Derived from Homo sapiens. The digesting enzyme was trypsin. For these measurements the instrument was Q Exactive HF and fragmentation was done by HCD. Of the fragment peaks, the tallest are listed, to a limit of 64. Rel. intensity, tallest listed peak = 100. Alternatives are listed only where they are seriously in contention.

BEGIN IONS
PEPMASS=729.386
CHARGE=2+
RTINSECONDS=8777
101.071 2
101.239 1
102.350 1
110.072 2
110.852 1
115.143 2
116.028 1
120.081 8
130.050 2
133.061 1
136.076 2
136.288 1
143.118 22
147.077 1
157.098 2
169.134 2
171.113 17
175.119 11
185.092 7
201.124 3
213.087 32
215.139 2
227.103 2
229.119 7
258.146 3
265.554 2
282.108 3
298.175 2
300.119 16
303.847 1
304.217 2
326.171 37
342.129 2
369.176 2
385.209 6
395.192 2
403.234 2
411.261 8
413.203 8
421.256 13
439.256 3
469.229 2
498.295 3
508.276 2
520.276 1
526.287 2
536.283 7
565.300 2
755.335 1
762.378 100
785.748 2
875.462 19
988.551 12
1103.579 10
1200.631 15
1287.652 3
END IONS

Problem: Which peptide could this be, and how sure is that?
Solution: GISPDLLPEDFVR
Confidence: confident

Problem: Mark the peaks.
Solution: 175.12 y_1, 421.26 y_3, 536.28 y_4, 762.38 y_6, 875.46 y_7, 988.55 y_8, 1103.58 y_9, 1200.63 y_10, 1287.65 y_11, 171.11 b_2, 258.15 b_3, 565.30 b_6-H2O, 143.12 a_2, 157.10 SP-CO internal, 185.09 SP internal, 201.12 IS internal, 213.09 PD internal, 227.10 PE internal, 229.12 DL internal, 282.11 SPD-H2O internal, 298.18 ISP internal, 300.12 SPD internal, 326.17 PDL internal, 342.13 PED internal, 413.20 ISPD internal, 439.26 PDLL internal, 120.08 immonium F